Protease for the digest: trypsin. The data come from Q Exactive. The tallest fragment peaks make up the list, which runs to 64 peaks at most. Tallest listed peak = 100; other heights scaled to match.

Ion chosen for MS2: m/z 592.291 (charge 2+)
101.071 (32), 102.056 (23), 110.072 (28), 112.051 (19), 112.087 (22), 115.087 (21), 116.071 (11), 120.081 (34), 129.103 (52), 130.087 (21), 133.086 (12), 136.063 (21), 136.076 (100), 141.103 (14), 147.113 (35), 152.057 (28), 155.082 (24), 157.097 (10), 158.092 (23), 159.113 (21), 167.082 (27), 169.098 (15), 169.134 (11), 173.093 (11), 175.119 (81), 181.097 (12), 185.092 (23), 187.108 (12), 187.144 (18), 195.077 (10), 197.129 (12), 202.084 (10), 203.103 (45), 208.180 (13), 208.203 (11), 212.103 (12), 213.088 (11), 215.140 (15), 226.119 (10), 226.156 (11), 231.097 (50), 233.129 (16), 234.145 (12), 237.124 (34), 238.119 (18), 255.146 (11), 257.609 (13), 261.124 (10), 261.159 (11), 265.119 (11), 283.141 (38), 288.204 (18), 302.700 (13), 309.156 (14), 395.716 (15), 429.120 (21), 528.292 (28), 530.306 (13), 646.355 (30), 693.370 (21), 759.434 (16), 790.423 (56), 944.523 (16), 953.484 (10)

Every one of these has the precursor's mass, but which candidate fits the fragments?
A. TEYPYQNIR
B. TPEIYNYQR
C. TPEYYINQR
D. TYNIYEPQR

A (TEYPYQNIR).

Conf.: 99%
Matched peaks: 175.12 (y1 +R); 288.20 (y2 +I); 530.31 (y4 +QN); 693.37 (y5 +Y); 790.42 (y6 +P); 395.72 (y6++); 953.48 (y7 +Y); 231.10 (b2 +TE); 158.09 (y1-NH3); 213.09 (b2-H2O); 203.10 (a2); 101.07 (Q immonium); 102.06 (E immonium); 112.09 (R-NH3 immonium); 136.08 (Y immonium)